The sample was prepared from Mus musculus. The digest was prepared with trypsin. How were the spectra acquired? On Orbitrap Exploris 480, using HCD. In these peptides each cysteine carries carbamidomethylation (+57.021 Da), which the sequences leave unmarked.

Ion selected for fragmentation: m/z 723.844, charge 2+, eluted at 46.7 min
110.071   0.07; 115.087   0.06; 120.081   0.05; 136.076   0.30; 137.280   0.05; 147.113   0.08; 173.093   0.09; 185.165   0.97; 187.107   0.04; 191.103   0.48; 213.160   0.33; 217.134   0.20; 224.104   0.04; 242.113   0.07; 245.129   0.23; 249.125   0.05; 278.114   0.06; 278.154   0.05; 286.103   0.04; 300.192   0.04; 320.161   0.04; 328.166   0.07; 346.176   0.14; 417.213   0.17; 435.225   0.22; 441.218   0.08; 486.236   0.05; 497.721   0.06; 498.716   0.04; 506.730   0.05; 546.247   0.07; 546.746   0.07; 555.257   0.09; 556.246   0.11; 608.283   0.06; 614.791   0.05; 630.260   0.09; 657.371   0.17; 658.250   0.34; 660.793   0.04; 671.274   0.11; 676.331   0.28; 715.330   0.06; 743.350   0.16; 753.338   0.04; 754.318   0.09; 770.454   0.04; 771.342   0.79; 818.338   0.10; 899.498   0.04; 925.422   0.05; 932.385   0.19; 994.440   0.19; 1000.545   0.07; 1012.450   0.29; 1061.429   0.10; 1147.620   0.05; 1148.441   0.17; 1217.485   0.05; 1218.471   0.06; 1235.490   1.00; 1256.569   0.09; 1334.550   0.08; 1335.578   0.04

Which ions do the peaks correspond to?
191.103,y(2)
435.225,y(4)
676.331,y(7)
278.114,b(2)
771.342,b(6)
925.422,b(8)
1012.450,b(9)
506.730,b(9)^2
555.257,b(10)^2
1256.569,b(11)
173.093,y(2)-H2O
320.161,y(3)-H2O
417.213,y(4)-H2O
753.338,b(6)-H2O
754.318,b(6)-NH3
994.440,b(9)-H2O
497.721,b(9)-H2O^2
546.247,b(10)-H2O^2
546.746,b(10)-NH3^2
743.350,a(6)
715.330,precursor-NH3^2
217.134,int(PF-CO)
224.104,int(PGS-H2O)
242.113,int(PGS)
245.129,int(PF)
249.125,int(FT)
328.166,int(PFT-H2O)
346.176,int(PFT)
486.236,int(PGSPF)
110.071,imm. H
120.081,imm. F
136.076,imm. Y

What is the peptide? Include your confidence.
YNDQHIPGSPFTA [90%]

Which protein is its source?
Filamin-A (Flna, Q8BTM8), residues 1938 to 1950.

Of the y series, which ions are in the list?
y2, y4 and y7.